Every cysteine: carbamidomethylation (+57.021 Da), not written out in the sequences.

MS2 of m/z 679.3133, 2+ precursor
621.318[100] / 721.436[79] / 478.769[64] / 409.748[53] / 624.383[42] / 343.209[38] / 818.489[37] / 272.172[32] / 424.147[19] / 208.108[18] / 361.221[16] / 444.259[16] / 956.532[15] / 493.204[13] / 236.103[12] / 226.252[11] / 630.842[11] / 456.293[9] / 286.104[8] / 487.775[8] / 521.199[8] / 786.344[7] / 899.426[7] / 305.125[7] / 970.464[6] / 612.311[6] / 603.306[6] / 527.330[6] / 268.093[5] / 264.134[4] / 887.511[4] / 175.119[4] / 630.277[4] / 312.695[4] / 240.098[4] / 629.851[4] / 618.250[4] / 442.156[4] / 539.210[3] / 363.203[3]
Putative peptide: (pyro)-QSSSS(ph)PPPALAPR (near certain)
Modifications: cyclisation to pyroglutamate on the N-terminus and phosphorylation on S5; Calculated mass: 1356.6075 Da; Precursor mass error: +3.3 ppm; Intensity explained: 53%; Bond coverage: 9 of 12; Measured neutral mass: 1356.612 Da
Fragment ions: y1 at 175.119 | y2 at 272.172 | y3 at 343.209 | y4 at 456.293 | y5 at 527.330 | y6 at 624.383 | y6^2 at 312.695 | y7 at 721.436 | y7^2 at 361.221 | y8 at 818.489 | y8^2 at 409.748 | b3 at 286.104 | y9-H3PO4 at 887.511 | y9-H3PO4^2 at 444.259 | y10-H3PO4^2 at 487.775 | b3-H2O at 268.093 | b5-H3PO4 at 442.156 | b6-H3PO4 at 539.210 | int(PPPA) at 363.203

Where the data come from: Sample from Arabidopsis thaliana. Recorded for this sample: strain: Col-0; genotype: wild type; material: shoot; treatment: abscisic acid (ABA); dose: 50 µM; time: 90 min; extract: phosphopeptide enrichment (HAMMOC). The sample was digested using trypsin. Acquired on Q Exactive with HCD.